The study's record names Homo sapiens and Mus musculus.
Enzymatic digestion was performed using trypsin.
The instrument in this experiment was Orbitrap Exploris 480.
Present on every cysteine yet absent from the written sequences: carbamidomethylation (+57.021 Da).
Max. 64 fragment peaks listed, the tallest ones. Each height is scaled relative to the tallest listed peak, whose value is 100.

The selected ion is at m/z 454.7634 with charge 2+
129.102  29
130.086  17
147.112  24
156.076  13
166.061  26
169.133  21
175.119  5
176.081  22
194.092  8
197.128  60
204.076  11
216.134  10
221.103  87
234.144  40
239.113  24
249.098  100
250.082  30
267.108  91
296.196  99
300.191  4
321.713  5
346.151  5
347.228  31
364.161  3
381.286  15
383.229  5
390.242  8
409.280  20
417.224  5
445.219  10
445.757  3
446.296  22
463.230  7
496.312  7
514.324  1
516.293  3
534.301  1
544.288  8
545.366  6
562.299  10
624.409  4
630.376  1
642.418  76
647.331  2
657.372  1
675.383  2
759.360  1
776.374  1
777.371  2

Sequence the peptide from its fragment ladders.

Converting the precursor at m/z 454.7634 (2+) to neutral mass gives 907.512 Da.

y ions in order from the C-terminus, measured from water plus a proton (19.018):
y1 147.112: +128.094 = K
y2 234.144: +87.032 = S
y3 347.228: +113.084 = L/I
y4 446.296: +99.068 = V
y5 545.366: +99.070 = V
y6 642.418: +97.052 = P
Taking the last y ion from MH+ leaves 266.10 = maybe E + H; order not shown

b-ion ladder, read starting at the N-terminus, from a single proton (1.007):
b2 267.108: +266.101 = maybe E + H; order not shown
b3 364.161: +97.053 = P
b4 463.230: +99.069 = V
b5 562.299: +99.069 = V
b6 675.383: +113.084 = L/I
Whole peptide (MH+, less water) minus the last b ion: 215.13 = maybe K + S; order not shown

Combined: <gap 266.101>PVVLSK. These steps give only the mass of each gap. Read L as L or I.

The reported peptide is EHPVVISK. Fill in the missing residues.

266.101 Da is EH, whose residues add up to 266.102.
Whole peptide: calculated 907.513 Da, measured 907.512.

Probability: 99%
Assigned peaks: 129.102 is y1-H2O, 130.086 is y1-NH3, 147.112 is y1, 169.133 is internal-PV-CO, 197.128 is internal-PV, 216.134 is y2-H2O, 234.144 is y2, 239.113 is a2, 249.098 is b2-H2O, 267.108 is b2, 296.196 is internal-PVV, 300.191 is internal-VIS, 321.713 is y6++, 346.151 is b3-H2O, 347.228 is y3, 364.161 is b3, 390.242 is y7++, 409.280 is internal-PVVI, 445.219 is b4-H2O, 445.757 is p-H2O++, 446.296 is y4, 463.230 is b4, 496.312 is internal-PVVIS, 534.301 is a5, 544.288 is b5-H2O, 545.366 is y5, 562.299 is b5, 624.409 is y6-H2O, 642.418 is y6, 657.372 is b6-H2O, 675.383 is b6